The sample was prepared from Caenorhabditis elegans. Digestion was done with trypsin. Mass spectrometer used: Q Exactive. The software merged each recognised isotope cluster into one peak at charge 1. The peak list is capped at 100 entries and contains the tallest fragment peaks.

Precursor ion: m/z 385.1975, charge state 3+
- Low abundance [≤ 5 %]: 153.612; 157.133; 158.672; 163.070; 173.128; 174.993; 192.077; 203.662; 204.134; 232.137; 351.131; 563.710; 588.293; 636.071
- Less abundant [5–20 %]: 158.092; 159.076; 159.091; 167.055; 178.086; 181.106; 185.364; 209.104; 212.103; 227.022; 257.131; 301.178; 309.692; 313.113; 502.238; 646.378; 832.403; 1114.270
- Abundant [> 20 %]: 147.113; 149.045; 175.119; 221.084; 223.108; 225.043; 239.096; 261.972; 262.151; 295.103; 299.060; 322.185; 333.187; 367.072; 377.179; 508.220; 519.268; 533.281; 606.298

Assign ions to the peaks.
175.119: y1, 262.151: y2, 377.179: y3, 508.220: y4, 832.403: y7, 322.185: b3, 533.281: b5, 646.378: b6, 158.092: y1-NH3, 157.133: a2

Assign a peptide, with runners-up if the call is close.
LAHPNLMDSR
Confidence: high

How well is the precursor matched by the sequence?
Calculated m/z 385.1976 implies an error of -0.3 ppm.

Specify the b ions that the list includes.
b3, b5 and b6.